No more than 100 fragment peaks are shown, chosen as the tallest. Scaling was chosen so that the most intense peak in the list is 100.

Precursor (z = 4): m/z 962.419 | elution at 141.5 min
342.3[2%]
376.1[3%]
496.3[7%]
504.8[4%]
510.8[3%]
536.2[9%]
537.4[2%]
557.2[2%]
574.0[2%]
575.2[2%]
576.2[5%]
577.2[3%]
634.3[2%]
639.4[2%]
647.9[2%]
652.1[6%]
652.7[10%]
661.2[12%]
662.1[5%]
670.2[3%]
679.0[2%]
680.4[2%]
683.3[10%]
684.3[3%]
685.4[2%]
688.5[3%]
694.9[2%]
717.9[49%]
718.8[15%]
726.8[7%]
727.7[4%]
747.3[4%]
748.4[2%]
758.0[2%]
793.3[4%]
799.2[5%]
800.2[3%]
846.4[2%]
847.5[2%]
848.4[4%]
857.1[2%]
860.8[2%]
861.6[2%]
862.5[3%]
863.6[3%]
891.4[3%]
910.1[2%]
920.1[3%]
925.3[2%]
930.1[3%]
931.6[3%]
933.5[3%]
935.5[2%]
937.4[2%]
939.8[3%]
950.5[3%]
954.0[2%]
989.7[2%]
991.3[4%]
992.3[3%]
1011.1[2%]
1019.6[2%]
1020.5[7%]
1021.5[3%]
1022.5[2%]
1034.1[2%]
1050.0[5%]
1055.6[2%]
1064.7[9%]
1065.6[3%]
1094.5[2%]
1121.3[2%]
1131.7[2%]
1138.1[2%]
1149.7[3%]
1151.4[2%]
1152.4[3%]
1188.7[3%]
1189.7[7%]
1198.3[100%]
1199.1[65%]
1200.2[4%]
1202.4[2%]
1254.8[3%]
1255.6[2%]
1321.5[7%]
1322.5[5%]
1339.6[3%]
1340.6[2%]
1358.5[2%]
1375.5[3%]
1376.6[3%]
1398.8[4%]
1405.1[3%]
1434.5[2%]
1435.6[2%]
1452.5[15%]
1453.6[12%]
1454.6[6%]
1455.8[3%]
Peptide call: [+229.1629]-C[+57.0215]EDIDEC[+57.0215]STIPGIC[+57.0215]EGGEC[+57.0215]TNTVSSYFC[+57.0215]K[+229.1629] (confidence 0.99)
PTMs: a TMT 6/10/11-plex tag on the N-terminus, carbamidomethylation on C1, carbamidomethylation on C7, carbamidomethylation on C14, carbamidomethylation on C19, carbamidomethylation on C28 and a TMT 6/10/11-plex tag on K29 | Monoisotopic mass: 3845.6604 Da | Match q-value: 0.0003 | Protein match: Fibrillin-1 (FBN1, P35555) | Residues: 286-314 | Residues whose order the peaks leave open: C1-D3, D5-E6, S8-I10, P11-I13, C14-V23
Fragment assignments:
y1: 376.1
y2: 536.2
y2 isotope: 537.4
b3: 634.3
b9-H2O++: 661.2
y3: 683.3
y3 isotope: 684.3
b10-H2O++ or y10++: 717.9
b4: 747.3
b4 isotope: 748.4
y4: 846.4
y5: 933.5
b6: 991.3
b6 isotope: 992.3
y6: 1020.5
y6 isotope: 1021.5
y16++: 1064.7
b7: 1151.4
y19++: 1198.3
b9-H2O: 1321.5
b9-H2O isotope: 1322.5
b10-H2O: 1434.5
b10: 1452.5
b10 isotope: 1453.6

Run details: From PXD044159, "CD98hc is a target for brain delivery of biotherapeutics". The sample is from Homo sapiens. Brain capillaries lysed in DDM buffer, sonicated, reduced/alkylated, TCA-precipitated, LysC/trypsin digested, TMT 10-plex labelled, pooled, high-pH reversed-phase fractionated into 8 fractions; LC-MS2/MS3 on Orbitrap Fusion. The proteins were cleaved with trypsin. Run on Orbitrap Fusion, fragmented with CID. Fragment tolerance: 0.5 m/z.